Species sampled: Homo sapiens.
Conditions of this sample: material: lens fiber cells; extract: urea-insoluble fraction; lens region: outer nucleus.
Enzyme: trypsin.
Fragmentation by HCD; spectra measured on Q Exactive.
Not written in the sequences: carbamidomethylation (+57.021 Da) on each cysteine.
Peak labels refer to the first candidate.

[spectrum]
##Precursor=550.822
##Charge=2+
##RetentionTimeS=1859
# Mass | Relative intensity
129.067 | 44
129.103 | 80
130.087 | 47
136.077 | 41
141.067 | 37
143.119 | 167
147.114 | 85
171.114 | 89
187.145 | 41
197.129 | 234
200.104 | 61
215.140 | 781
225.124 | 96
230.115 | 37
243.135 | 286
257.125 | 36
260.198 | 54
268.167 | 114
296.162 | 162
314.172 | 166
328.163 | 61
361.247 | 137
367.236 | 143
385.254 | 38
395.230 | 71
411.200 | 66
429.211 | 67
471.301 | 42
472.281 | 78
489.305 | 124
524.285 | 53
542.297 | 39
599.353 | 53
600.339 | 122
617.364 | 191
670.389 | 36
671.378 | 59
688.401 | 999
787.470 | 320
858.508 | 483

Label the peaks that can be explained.
  129.103 y1-18
  130.087 y1-17
  143.119 int. AV-28
  147.114 y1
  171.114 int. AV
  200.104 int. AQ
  215.140 a2
  225.124 b2-18
  230.115 int. QT
  243.135 b2
  257.125 int. QQ
  260.198 y2
  296.162 b3-18
  314.172 b3
  328.163 int. AQQ
  361.247 y3
  395.230 b4-18
  429.211 int. AQQT
  472.281 y4-17
  489.305 y4
  599.353 y5-18
  600.339 y5-17
  617.364 y5
  670.389 y6-18
  671.378 y6-17
  688.401 y6
  787.470 y7
  858.508 y8

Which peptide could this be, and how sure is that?
Q[Deamidated]LAVAQQTLK
Match confidence: very strong
Other candidates: none in contention

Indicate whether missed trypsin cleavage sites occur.
No missed cleavages.